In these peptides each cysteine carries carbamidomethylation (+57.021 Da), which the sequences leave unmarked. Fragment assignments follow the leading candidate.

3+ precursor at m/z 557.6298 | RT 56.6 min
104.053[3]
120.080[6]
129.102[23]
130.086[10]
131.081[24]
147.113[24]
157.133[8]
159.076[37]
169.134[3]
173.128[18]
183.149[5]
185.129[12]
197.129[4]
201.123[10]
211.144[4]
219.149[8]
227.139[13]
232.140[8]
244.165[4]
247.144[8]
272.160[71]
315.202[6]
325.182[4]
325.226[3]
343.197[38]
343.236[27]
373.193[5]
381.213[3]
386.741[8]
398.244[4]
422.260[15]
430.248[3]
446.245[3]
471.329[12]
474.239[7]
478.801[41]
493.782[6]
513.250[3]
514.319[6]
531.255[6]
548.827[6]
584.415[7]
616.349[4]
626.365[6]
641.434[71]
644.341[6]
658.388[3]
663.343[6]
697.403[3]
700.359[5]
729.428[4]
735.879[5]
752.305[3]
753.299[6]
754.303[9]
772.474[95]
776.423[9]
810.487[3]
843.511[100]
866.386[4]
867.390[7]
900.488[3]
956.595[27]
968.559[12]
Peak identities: 232.140 is y2 +GR | 700.359 is y13++ | 735.879 is y14++ +A | 201.123 is b2 +TV | 272.160 is b3 +A | 173.128 is a2 | 244.165 is a3
Assignment: TVAPVNVESGKIEDGR
Confidence: tentative
Probable second peptide in the scan: SALAMGLKPVK, 2+, precursor 557.84. Ions: 147.113 is y1 | 159.076 is b2 | 343.197 is b4 | 343.236 is y3 | 471.329 is y4 | 474.239 is b5 | 531.255 is b6 | 584.415 is y5 | 641.434 is y6 | 644.341 is b7 | 772.474 is y7 | 843.511 is y8 | 956.595 is y9 | 968.559 is b10

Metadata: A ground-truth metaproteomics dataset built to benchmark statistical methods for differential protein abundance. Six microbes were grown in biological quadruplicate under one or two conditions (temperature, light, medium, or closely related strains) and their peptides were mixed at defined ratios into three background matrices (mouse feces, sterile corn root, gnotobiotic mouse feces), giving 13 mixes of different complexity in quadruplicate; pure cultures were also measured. Digest: trypsin. Spectra from Orbitrap Exploris 480, fragmentation method HCD.